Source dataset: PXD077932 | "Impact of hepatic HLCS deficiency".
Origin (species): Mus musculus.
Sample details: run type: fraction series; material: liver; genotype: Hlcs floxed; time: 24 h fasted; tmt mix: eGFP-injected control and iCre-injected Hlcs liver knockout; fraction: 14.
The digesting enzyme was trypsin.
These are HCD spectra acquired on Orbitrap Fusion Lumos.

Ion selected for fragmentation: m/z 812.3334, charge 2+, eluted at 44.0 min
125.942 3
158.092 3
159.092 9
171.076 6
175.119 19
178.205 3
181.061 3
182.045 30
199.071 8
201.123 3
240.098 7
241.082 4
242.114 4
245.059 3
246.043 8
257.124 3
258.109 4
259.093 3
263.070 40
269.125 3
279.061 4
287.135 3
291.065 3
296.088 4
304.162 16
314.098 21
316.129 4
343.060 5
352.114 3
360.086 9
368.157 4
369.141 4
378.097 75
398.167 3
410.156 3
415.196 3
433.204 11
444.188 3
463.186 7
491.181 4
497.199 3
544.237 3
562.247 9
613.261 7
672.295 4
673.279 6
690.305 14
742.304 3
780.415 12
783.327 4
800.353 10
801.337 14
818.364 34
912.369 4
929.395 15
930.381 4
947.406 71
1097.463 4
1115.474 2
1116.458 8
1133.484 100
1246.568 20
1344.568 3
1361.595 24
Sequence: DM(+15.99)DLWEQQEEER
Confidence in the match: 99%
Modified residues: oxidation on M2
Molecular formula: C66H98N18O28S
Error: +0.2 ppm
Observed mass: 1622.652 Da
Fragment ions:
158.09 y1-17
159.09 W immonium
175.12 y1
199.07 b2-64
240.10 internal-EQ-18
241.08 internal-EE-18
245.06 b2-18
257.12 internal-QQ
258.11 internal-EQ
259.09 internal-EE
263.07 b2
287.14 y2-17
304.16 y2
314.10 b3-64
316.13 internal-WE
360.09 b3-18
378.10 b3
415.20 y3-18
433.20 y3
444.19 internal-WEQ
463.19 a4
491.18 b4
544.24 y4-18
562.25 y4
613.26 b5-64
672.30 y5-18
673.28 y5-17
690.31 y5
742.30 b6-64
800.35 y6-18
801.34 y6-17
818.36 y6
929.40 y7-18
930.38 y7-17
947.41 y7
1115.47 y8-18
1116.46 y8-17
1133.48 y8
1246.57 y9
1344.57 y10-17
1361.60 y10